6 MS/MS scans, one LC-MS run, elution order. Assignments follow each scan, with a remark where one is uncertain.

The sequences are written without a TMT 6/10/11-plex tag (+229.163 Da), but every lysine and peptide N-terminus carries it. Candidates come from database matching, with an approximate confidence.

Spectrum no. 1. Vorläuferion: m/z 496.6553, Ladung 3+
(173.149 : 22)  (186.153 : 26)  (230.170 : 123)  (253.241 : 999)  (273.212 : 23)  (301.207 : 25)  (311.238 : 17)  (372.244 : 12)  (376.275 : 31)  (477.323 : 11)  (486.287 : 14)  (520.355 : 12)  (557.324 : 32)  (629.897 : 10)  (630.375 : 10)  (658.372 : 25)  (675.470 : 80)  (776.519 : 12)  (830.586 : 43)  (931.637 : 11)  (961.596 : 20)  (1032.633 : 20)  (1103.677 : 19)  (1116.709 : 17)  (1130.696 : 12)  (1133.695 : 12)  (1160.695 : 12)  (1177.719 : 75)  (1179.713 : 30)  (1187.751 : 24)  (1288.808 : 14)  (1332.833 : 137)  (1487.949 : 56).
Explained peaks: {"376.275": "y1", "830.586": "y3", "931.637": "y4", "1116.709": "y7", "1187.751": "y8", "301.207": "b1", "372.244": "b2", "486.287": "b4", "557.324": "b5", "658.372": "b6", "273.212": "a1", "630.375": "a6", "1487.949": "p", "230.170": "tag ion"}
Best match: AAGGATPKK
How sure: 0.90

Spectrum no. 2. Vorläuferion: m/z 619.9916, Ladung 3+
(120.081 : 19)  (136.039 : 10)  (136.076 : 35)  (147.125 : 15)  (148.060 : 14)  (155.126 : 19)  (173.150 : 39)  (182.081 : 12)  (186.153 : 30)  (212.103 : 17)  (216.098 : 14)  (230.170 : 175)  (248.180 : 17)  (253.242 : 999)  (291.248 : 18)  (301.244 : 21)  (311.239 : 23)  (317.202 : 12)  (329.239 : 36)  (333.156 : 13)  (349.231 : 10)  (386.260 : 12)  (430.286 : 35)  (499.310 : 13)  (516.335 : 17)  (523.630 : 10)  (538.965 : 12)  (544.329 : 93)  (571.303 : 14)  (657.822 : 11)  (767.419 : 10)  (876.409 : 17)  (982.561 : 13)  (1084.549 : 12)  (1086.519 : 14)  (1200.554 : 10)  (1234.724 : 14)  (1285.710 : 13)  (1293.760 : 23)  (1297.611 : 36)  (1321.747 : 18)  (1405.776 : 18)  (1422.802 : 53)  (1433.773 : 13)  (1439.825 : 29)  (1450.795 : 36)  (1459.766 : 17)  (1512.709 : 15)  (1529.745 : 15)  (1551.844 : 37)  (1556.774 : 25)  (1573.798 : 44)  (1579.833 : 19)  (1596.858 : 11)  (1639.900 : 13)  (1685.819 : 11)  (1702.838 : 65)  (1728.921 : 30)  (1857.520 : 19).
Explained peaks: {"148.060": "y1", "876.409": "y7", "657.822": "y11²⁺", "1529.745": "y13", "329.239": "b1", "430.286": "b2", "544.329": "b3", "982.561": "b7", "1596.858": "b12", "1086.519": "y9-NH3", "1200.554": "y10-NH3", "1297.611": "y11-NH3", "1512.709": "y13-NH3", "1234.724": "b9-NH3", "1321.747": "b10-NH3", "1450.795": "b11-NH3", "1579.833": "b12-NH3", "301.244": "a1", "516.335": "a3", "230.170": "tag ion"}
Best match: VTNPNARLRSEENE
How sure: 0.80

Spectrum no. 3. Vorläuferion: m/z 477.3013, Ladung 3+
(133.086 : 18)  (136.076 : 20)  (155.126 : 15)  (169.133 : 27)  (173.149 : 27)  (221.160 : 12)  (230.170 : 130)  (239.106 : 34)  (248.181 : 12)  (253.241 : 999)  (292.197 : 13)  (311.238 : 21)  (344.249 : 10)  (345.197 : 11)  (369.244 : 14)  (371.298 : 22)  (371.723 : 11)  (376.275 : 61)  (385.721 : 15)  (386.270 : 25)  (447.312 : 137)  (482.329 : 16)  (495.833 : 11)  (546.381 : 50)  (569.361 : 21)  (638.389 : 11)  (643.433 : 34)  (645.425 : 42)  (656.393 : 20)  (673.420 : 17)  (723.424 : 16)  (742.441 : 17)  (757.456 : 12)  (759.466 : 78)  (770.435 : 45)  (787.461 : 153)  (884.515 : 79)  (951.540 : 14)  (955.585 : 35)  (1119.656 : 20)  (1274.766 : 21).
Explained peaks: {"376.275": "y1", "447.312": "y2", "546.381": "y3", "643.433": "y4", "386.270": "b1", "673.420": "b4", "787.461": "b5", "884.515": "b6", "482.329": "b2-NH3", "569.361": "b3-NH3", "656.393": "b4-NH3", "770.435": "b5-NH3", "385.721": "b5-NH3²⁺", "645.425": "a4", "759.466": "a5", "230.170": "tag ion"}
Best match: RISSNPVAK
How sure: 0.99

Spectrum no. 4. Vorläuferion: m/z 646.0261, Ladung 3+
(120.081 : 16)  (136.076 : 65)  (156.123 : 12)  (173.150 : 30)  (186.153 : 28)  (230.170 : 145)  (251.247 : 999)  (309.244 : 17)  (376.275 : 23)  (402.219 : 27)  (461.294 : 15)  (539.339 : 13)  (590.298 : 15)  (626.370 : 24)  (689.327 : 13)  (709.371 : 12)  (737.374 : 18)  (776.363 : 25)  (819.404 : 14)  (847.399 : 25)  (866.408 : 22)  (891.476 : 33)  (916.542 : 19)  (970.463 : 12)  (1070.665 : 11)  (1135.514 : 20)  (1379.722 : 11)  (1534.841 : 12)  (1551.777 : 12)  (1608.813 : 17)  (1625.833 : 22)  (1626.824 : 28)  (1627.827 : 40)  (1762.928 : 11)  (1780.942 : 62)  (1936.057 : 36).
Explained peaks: {"376.275": "y1", "539.339": "y2", "626.370": "y3", "1070.665": "y5", "1534.841": "y9", "402.219": "b2", "590.298": "b4", "866.408": "b6", "1379.722": "b9-H2O", "1936.057": "p", "120.081": "imm(F)", "136.076": "imm(Y)", "230.170": "tag ion"}
Best match: GDSTFESKSYK
How sure: 0.90

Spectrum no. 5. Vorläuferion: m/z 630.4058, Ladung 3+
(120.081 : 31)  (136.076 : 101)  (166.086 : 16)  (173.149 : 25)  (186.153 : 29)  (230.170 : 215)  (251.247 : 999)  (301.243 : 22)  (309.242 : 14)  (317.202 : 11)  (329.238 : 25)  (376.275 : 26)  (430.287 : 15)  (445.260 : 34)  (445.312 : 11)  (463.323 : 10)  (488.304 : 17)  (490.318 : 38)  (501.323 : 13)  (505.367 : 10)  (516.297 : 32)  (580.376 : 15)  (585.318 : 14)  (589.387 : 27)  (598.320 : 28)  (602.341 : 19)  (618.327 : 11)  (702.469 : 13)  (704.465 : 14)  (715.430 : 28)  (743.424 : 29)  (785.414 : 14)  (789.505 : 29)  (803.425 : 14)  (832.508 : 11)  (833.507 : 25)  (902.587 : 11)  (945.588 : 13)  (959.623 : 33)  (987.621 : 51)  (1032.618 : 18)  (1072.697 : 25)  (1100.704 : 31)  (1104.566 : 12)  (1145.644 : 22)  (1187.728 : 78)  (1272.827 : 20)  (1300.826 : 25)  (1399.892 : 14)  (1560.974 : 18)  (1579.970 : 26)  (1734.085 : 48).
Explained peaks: {"376.275": "y1", "490.318": "y2", "589.387": "y3", "702.469": "y4", "789.505": "y5", "902.587": "y6", "1560.974": "y10", "329.238": "b1", "430.287": "b2", "501.323": "b3", "987.621": "b5", "1100.704": "b6", "1300.826": "b8", "1399.892": "b9", "301.243": "a1", "959.623": "a5", "1272.827": "a8", "230.170": "tag ion"}
Best match: VTAKELSLVNK
How sure: 0.99

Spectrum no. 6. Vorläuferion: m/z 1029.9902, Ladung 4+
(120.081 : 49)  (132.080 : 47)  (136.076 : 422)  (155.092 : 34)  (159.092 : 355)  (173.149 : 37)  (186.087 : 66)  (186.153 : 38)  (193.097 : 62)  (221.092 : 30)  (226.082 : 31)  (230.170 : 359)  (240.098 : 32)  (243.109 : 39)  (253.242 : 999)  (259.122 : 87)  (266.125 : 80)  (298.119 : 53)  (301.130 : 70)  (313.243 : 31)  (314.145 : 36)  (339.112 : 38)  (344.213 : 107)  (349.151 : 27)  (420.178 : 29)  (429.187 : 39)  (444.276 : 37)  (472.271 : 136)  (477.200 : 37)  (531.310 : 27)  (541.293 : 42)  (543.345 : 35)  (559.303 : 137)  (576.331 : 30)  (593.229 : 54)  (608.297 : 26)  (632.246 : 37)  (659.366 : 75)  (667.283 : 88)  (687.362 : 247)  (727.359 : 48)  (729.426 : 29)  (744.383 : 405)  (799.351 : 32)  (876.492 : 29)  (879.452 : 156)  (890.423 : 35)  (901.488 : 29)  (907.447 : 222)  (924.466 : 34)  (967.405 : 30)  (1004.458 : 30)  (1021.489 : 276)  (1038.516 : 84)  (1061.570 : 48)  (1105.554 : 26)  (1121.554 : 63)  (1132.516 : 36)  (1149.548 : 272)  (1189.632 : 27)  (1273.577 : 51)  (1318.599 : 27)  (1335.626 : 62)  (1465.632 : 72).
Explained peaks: {"667.283": "y5", "967.405": "y7", "1465.632": "y11", "608.297": "y12³⁺", "344.213": "b1", "472.271": "b2", "559.303": "b3", "687.362": "b4", "744.383": "b5", "907.447": "b6", "1021.489": "b7", "1149.548": "b8", "1335.626": "b9", "541.293": "b3-H2O", "727.359": "b5-NH3", "890.423": "b6-NH3", "1004.458": "b7-NH3", "1132.516": "b8-NH3", "1318.599": "b9-NH3", "444.276": "a2", "531.310": "a3", "659.366": "a4", "879.452": "a6", "1121.554": "a8", "186.087": "int(QG)", "193.097": "int(GY-CO)", "221.092": "int(GY)", "243.109": "int(NQ)", "266.125": "int(QH)", "301.130": "int(HY)", "314.145": "int(QQG)", "349.151": "int(QGY)", "429.187": "int(NQW)", "543.345": "int(GQK)", "729.426": "int(WGQK)", "799.351": "int(PWSQHY)", "120.081": "imm(F)", "136.076": "imm(Y)", "159.092": "imm(W)", "230.170": "tag ion"}
Best match: NQSQGYNQWQQGQFWGQKPWSQHYHQGYY
How sure: 0.90

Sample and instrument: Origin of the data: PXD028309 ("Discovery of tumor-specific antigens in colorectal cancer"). The sample was taken from Homo sapiens. The protease here was trypsin. For these measurements the instrument was Orbitrap Exploris 480.